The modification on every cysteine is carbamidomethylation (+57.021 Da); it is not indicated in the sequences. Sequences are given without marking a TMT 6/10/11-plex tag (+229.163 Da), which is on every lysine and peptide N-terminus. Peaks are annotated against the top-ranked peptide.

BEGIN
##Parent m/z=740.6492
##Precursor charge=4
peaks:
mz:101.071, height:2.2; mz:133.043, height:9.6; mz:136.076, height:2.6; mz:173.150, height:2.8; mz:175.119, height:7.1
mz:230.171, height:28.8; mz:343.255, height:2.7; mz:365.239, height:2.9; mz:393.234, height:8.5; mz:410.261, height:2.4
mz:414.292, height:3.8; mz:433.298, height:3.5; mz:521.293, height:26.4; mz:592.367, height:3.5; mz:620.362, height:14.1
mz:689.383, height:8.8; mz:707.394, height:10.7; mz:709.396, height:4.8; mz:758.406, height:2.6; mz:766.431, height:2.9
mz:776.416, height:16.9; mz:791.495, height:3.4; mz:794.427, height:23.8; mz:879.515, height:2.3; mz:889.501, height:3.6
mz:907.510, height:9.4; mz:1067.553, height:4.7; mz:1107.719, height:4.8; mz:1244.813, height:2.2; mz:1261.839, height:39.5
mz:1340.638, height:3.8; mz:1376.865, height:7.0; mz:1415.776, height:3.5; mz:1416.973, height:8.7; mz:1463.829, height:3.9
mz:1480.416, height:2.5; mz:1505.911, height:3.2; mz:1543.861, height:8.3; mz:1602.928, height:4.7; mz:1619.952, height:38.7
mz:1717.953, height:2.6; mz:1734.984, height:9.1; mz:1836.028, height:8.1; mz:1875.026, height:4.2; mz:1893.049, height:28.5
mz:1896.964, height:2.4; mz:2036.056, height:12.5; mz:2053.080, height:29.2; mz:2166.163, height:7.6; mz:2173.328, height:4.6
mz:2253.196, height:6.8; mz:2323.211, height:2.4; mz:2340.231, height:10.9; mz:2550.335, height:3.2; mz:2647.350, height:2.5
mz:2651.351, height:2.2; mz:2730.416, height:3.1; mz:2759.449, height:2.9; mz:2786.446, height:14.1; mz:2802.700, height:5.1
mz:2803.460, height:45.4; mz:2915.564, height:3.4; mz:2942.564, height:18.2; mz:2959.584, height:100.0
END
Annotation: y1+ at 175.119 | y5+ at 791.495 | y7+ at 1261.839 | y8+ at 1376.865 | y9+ at 1505.911 | y10+ at 1619.952 | y11+ at 1734.984 | y12+ at 1836.028 | y13+ at 1893.049 | y14+ at 2053.080 | y15+ at 2166.163 | y16+ at 2253.196 | y17+ at 2340.231 | b1+ at 393.234 | b2+ at 521.293 | b3+ at 620.362 | b4+ at 707.394 | b5+ at 794.427 | b6+ at 907.510 | b10+ at 1340.638 | y7-NH3+ at 1244.813 | y10-NH3+ at 1602.928 | y11-NH3+ at 1717.953 | y13-H2O+ at 1875.026 | y14-NH3+ at 2036.056 | y17-NH3+ at 2323.211 | y19-NH3+ at 2550.335 | b4-H2O+ at 689.383 | b5-H2O+ at 776.416 | b6-H2O+ at 889.501 | a1+ at 365.239 | a3+ at 592.367 | a5+ at 766.431 | a6+ at 879.515 | p+ at 2959.584 | imm. Q at 101.071 | imm. C(cam) at 133.043 | imm. Y at 136.076 | cleaved tag at 230.171
Candidate sequences:
  YQVSSLCGTDNEDKITTGKR [very strong, 99%]
Formula: C117[13C]12H214N31[15N]3O42S; Precursor error: -0.4 ppm; Matched intensity: 76%; Species: Homo sapiens; Measured neutral mass: 2958.568 Da

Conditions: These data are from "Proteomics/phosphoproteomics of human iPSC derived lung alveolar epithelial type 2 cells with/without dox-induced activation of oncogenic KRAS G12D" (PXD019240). Sample species: Homo sapiens. Peptides were generated by digestion with trypsin. Instrument used: Q Exactive HF-X. Multiply charged fragments may be listed at their singly charged m/z, since the data were charge-deconvoluted.